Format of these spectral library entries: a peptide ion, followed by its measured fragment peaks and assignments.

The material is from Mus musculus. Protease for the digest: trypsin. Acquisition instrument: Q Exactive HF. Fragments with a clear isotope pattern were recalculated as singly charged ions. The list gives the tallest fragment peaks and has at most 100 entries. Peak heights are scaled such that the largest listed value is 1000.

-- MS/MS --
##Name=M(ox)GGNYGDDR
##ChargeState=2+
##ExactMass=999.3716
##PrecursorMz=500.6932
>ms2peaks
(147.113, 186)
(158.958, 56)
(159.664, 60)
(160.028, 53)
(161.936, 50)
(175.119, 772) [y1]
(177.070, 64) [a2]
(198.088, 68) [b3-CH4SO]
(202.492, 58)
(205.064, 114) [b2]
(223.024, 523)
(226.118, 63)
(240.746, 67)
(254.202, 66)
(257.994, 128)
(258.006, 554)
(276.005, 196)
(281.102, 519)
(290.146, 689) [y2]
(308.392, 78)
(317.079, 1000)
(344.098, 863)
(344.701, 96)
(364.365, 72)
(379.070, 396)
(386.578, 73)
(405.175, 182) [y3]
(426.134, 130)
(432.169, 148)
(441.658, 90)
(446.523, 77)
(455.089, 314)
(460.181, 164)
(462.195, 905) [y4]
(465.483, 79)
(483.178, 106)
(505.690, 78)
(538.619, 81)
(543.437, 86)
(625.258, 172) [y5]
(681.496, 90)
(739.303, 230) [y6]
(760.459, 464)
(796.321, 188) [y7]
(863.327, 519)
(936.384, 456)
Conf.: confident